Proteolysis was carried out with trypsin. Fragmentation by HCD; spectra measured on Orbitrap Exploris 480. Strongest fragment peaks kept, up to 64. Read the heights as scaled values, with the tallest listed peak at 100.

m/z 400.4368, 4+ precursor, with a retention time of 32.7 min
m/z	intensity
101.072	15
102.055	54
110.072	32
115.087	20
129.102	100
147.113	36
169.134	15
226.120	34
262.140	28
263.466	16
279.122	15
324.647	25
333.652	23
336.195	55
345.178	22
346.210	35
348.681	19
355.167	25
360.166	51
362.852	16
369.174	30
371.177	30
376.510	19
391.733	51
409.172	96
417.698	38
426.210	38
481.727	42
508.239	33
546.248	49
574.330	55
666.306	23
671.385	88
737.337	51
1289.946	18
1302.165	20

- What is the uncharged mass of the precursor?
  First m/z − 1.00728, then × 4: 1597.718 Da.

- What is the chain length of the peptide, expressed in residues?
  Peptide length = 13 residues.

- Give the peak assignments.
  {"147.113": "y1", "262.140": "y2", "409.172": "y3", "508.239": "y4", "666.306": "b5", "333.652": "b5(2+)", "737.337": "b6", "369.174": "b6(2+)", "417.698": "b7(2+)", "481.727": "b8(2+)", "546.248": "b9(2+)", "129.102": "y1-H2O", "345.178": "y3-CH4SO", "324.647": "b5-H2O(2+)", "360.166": "b6-H2O(2+)", "102.055": "a1", "226.120": "internal PQ", "101.072": "immonium Q", "110.072": "immonium H"}

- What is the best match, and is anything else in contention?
  ENREHAPQEVM[+15.9949]DK, 99%

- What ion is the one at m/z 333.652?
  The identity of the m/z 333.652 peak is b5(2+): the first 5 residues (ENREH), charge 2+.